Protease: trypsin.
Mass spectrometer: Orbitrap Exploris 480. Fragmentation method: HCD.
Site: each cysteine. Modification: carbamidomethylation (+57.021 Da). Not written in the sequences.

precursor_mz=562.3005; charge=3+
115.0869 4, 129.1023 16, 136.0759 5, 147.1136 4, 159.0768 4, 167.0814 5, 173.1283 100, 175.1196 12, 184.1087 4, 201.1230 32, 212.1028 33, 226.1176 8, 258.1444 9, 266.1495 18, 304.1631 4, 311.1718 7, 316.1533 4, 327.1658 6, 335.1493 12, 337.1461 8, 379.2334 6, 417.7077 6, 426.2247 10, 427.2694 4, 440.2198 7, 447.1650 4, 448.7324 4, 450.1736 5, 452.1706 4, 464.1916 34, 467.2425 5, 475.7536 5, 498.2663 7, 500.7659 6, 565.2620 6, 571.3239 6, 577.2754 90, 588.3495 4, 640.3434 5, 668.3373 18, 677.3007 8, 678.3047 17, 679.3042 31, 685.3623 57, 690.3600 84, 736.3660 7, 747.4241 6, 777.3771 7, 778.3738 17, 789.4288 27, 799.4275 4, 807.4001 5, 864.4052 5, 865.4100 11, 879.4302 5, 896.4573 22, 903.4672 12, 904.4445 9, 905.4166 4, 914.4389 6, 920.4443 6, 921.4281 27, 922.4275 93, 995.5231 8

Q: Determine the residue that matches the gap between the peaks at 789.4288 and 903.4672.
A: The separation is 114.0384, consistent with asparagine (N) at residue mass 114.0429.

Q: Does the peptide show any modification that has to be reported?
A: Nope.

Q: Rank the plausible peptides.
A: KLNASGNPNVLLCER
How sure: near certain

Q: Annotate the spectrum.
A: 175.1196 is y1, 304.1631 is y2, 464.1916 is y3, 577.2754 is y4, 690.3600 is y5, 789.4288 is y6, 903.4672 is y7, 500.7659 is y8 2+, 427.2694 is b4, 571.3239 is b6, 685.3623 is b7, 896.4573 is b9, 448.7324 is b9 2+, 995.5231 is b10, 498.2663 is b10 2+, 447.1650 is y3-NH3, 668.3373 is b7-NH3, 879.4302 is b9-NH3, 440.2198 is b9-NH3 2+, 159.0768 is int(AS), 184.1087 is int(NP-CO), 212.1028 is int(NP), 311.1718 is int(PNV)

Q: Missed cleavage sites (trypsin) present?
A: The enzyme failed to cut after K1, giving a count of 1.

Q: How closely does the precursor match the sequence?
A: Theory gives m/z 562.2982; the error is then +4.2 ppm.